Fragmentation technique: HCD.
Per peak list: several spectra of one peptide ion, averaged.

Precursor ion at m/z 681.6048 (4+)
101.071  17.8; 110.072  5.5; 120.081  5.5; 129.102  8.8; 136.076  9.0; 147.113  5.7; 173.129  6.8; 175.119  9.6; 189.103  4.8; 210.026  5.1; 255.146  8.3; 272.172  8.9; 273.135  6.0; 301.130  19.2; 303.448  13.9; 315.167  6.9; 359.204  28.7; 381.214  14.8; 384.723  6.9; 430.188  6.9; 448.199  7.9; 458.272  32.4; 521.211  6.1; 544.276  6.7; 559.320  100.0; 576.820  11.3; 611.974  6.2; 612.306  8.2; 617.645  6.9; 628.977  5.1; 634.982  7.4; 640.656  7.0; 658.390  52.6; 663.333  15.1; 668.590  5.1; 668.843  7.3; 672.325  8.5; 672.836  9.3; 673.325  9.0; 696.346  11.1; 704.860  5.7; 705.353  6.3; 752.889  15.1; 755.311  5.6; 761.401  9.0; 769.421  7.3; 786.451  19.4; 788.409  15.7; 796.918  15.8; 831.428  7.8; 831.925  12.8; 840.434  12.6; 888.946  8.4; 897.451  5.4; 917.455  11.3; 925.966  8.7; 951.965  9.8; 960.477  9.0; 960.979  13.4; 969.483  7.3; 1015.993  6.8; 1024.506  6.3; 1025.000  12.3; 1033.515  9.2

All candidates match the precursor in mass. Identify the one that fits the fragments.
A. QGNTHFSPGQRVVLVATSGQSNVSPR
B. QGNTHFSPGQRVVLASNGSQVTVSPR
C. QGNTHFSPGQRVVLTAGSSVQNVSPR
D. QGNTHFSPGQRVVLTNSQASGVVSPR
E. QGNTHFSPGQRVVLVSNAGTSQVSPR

B

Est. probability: 99%
Ions assigned: {"101.07": "a_1", "110.07": "imm(H)", "120.08": "imm(F)", "175.12": "y_1", "255.15": "y_2-NH3", "272.17": "y_2", "315.17": "int. SQV", "359.20": "y_3", "384.72": "y_7-H2O(2+)", "458.27": "y_4", "521.21": "b_5-NH3", "559.32": "y_5", "617.65": "b_18(3+)", "658.39": "y_6", "696.35": "b_13-NH3(2+)", "704.86": "b_13(2+)", "705.35": "b_13(2+) isotope", "752.89": "b_14-NH3(2+)", "755.31": "b_7-NH3", "761.40": "b_14(2+)", "769.42": "y_7-NH3", "786.45": "y_7", "788.41": "b_15-NH3(2+)", "796.92": "b_15(2+)", "831.43": "b_16-H2O(2+)", "831.93": "b_16-NH3(2+)", "840.43": "b_16(2+)", "888.95": "b_17-NH3(2+)", "897.45": "b_17(2+)", "917.46": "b_18-NH3(2+)", "925.97": "b_18(2+)", "960.48": "b_19-H2O(2+)", "960.98": "b_19-H2O(2+) isotope", "969.48": "b_19(2+)", "1024.51": "b_20-H2O(2+)", "1025.00": "b_20-NH3(2+)", "1033.52": "b_20(2+)"}